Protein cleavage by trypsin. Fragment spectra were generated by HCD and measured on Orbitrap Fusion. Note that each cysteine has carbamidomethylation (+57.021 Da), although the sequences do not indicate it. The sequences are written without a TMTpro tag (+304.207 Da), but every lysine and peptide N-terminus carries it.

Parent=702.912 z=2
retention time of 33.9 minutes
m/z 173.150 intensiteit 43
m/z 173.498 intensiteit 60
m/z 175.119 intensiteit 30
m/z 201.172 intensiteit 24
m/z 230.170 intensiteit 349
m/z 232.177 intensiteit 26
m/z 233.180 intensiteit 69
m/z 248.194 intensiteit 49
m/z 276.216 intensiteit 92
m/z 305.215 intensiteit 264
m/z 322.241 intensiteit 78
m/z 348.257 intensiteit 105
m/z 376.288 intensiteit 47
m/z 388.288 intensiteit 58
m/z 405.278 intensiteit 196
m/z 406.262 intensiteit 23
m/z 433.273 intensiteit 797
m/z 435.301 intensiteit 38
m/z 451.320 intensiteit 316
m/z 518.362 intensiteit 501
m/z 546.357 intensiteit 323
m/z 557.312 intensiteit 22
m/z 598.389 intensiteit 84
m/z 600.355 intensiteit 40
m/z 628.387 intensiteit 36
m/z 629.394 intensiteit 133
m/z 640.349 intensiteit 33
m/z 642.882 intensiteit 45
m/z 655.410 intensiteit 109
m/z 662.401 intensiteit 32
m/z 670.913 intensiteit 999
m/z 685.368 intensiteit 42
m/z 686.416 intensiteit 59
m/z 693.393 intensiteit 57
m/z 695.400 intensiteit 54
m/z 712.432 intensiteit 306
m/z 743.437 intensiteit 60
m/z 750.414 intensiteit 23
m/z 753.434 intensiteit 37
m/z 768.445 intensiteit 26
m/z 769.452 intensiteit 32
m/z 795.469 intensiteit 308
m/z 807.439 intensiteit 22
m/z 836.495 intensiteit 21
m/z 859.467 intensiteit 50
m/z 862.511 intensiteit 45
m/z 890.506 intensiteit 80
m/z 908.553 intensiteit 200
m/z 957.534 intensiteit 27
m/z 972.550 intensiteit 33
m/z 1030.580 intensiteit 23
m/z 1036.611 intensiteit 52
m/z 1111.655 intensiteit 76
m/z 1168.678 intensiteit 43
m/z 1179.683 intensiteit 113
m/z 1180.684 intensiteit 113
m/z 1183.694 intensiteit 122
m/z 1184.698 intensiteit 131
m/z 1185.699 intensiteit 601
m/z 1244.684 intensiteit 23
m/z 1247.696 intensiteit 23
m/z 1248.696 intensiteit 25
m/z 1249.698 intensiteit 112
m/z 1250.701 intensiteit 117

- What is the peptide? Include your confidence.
  QIM[Oxidation]GGFK
Est. probability: 99%

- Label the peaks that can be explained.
  451.320  y1
598.389  y2
655.410  y3
712.432  y4
859.467  y5
972.550  y6
433.273  b1
546.357  b2
693.393  b3
750.414  b4
807.439  b5
695.400  y4-NH3
795.469  y5-CH4SO
908.553  y6-CH4SO
629.394  b3-CH4SO
686.416  b4-CH4SO
743.437  b5-CH4SO
890.506  b6-CH4SO
405.278  a1
518.362  a2
670.913  p-CH4SO²⁺
305.215  whole tag

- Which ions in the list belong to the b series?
  b1, b2, b3, b4 and b5.

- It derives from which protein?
  Protein kinase C and casein kinase substrate in neurons protein 1 (Pacsin1, Q9Z0W5), residues 121 to 127.

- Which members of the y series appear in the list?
  y1, y2, y3, y4, y5 and y6.

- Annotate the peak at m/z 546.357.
  The ion at m/z 546.357 is b2, corresponding to the first 2 residues (QI), charge 1+.